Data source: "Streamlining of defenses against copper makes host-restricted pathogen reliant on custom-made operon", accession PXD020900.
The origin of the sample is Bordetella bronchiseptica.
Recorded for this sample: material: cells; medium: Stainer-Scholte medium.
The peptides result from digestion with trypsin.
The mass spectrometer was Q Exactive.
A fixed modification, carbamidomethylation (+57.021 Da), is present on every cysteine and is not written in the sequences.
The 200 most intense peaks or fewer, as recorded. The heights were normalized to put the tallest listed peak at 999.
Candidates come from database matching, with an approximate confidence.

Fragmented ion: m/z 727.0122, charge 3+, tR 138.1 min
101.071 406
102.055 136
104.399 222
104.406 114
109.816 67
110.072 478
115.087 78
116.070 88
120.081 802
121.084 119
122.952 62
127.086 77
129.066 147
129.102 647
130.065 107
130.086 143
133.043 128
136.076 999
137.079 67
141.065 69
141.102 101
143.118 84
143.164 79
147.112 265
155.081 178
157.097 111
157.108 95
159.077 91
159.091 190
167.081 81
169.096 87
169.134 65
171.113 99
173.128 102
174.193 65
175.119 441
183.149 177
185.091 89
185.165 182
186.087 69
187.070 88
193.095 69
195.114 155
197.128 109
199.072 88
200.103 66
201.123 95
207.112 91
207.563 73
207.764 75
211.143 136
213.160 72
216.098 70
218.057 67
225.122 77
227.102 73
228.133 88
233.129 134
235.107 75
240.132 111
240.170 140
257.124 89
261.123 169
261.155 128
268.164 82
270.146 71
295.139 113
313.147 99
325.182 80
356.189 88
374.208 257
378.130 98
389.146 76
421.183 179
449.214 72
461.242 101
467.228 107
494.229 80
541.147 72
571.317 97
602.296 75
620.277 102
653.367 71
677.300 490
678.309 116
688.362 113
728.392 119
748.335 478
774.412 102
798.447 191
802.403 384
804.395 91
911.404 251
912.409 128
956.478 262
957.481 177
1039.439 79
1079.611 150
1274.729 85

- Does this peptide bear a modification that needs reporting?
  None to report.

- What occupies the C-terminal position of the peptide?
  Lysine [K].

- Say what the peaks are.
  136.076 → Y immonium
129.102 → y1-H2O
677.300 → y6
748.335 → y7
101.071 → Q immonium
802.403 → b7
147.112 → y1
956.478 → b9
374.208 → b3
911.404 → y8
421.183 → y3
183.149 → a2
957.481 → b9 13C
130.086 → y1-NH3
211.143 → b2
912.409 → y8 13C
261.155 → y2
133.043 → C(cam) immonium
678.309 → y6 13C
295.139 → internal-PSQ-H2O
688.362 → b6
620.277 → y5
774.412 → a7
313.147 → internal-PSQ
257.124 → internal-GAQ
356.189 → b3-H2O
1039.439 → y9
137.079 → Y immonium 13C
200.103 → internal-AGA

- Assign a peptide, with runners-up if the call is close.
  IPYLSNNPGPSQYAGAQCNK
ID confidence: very high, 99%
Other contenders: none

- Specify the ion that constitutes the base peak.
  m/z 136.076 = Y immonium; the immonium ion of tyrosine.

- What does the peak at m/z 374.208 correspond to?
  The peak at m/z 374.208 belongs to b3, i.e. the first 3 residues (IPY), charge 1+.

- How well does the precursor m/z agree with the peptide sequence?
  With a calculated m/z of 727.0127, the error comes to -0.7 ppm.